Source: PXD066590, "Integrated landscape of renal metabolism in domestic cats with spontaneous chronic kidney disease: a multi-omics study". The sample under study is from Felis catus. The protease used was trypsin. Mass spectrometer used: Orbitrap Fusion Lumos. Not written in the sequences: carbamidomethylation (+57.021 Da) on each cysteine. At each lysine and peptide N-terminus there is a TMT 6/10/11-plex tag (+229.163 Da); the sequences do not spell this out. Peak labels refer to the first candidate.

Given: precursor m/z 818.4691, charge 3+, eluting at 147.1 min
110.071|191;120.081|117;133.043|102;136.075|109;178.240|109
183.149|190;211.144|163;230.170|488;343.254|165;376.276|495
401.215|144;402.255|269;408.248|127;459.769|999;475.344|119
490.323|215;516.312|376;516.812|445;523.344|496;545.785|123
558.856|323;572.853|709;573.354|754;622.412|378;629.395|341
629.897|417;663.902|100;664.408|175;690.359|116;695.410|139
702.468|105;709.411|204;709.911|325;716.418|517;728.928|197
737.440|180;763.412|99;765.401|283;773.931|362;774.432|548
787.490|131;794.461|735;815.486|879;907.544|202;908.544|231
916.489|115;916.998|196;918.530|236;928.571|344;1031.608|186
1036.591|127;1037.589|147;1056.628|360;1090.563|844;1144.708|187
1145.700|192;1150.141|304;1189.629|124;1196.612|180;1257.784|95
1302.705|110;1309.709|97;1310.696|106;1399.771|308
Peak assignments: 120.081 -> imm. F; 133.043 -> imm. C(cam); 230.170 -> whole tag; 376.276 -> y1; 402.255 -> b3^2; 459.769 -> b4^2; 516.312 -> b5^2; 516.812 -> b5^2 M+1; 523.344 -> y2; 572.853 -> b6^2; 573.354 -> b6^2 M+1; 622.412 -> y3; 629.395 -> b7^2; 629.897 -> b7^2 M+1; 709.411 -> b8^2; 709.911 -> b8^2 M+1; 737.440 -> y4; 773.931 -> b9^2; 774.432 -> b9^2 M+1; 794.461 -> y5; 907.544 -> y6; 908.544 -> y6 M+1; 916.489 -> b12^2; 916.998 -> b12^2 M+1; 918.530 -> b4; 1031.608 -> b5; 1036.591 -> y7; 1037.589 -> y7 M+1; 1144.708 -> b6; 1196.612 -> y8; 1257.784 -> b7; 1309.709 -> y9
ID: TKDDLIICEIGDVFK (confidence 99%)
Monoisotopic mass: 2452.3856 Da | Error: -0.0 ppm | Explained intensity: 59% | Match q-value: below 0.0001 | Neutral mass: 2452.385 Da | Order taken from the database: T1-D3
Probably co-isolated: IFPEVIQPLVPLDNHIPER/3 at m/z 819.14, with 401.215 -> y3; 490.323 -> b2; 716.418 -> b4; 765.401 -> y6; 815.486 -> b5; 928.571 -> b6; 1056.628 -> b7; 1090.563 -> y9; 1189.629 -> y10; 1399.771 -> y12